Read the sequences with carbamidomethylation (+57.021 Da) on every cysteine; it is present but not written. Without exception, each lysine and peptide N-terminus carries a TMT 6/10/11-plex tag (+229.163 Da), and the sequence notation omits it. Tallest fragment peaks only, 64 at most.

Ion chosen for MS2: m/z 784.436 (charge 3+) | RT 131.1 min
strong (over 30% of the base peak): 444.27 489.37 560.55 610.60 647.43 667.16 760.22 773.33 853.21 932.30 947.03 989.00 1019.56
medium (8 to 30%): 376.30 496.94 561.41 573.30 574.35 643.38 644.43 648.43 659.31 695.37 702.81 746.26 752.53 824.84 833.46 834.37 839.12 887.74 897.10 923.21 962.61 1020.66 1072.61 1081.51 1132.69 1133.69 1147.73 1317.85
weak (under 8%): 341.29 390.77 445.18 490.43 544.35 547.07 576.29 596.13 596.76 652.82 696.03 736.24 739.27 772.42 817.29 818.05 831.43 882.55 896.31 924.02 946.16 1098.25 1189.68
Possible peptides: {"QWVHPDQVLGEWSALK": "99%"}
Calculated mass: 2350.2839 Da; Matched intensity: 58%; From protein: Dynein heavy chain, cytoplasmic (PAPYR_1884, A0ABQ8UVI2); Taxon: Paratrimastix pyriformis; Measured neutral mass: 2350.286 Da; Residues the ladder does not order: Q1-W2, P5-D6, Q7-V8, S13-A14
Peak identities: y1 376.30, b4++ 390.77, y2 489.37, y2 13C 490.43, b6++ 496.94, b2 544.35, y3 or b7++ 560.55, b8++ 610.60, b3 643.38, b3 13C 644.43, y4 647.43, y4 13C 648.43, b9++ 667.16, b10++ 695.37, b11++ 760.22, y5 833.46, y5 13C 834.37, b12++ 853.21, b14-H2O++ 923.21, b14++ 932.30, y6 962.61, b15++ 989.00, y7 1019.56, y7 13C 1020.66, y8 1132.69, y8 13C 1133.69

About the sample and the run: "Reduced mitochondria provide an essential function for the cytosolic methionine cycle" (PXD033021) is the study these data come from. Species: Paratrimastix pyriformis. Conditions of this sample: material: cells; tmt channels: differential centrifugation subcellular fractions (LOPIT). Proteins were cut into peptides with trypsin. The measurements used Orbitrap Fusion as the mass spectrometer and CID for fragmentation. Fragment m/z values are accurate only to about 0.5.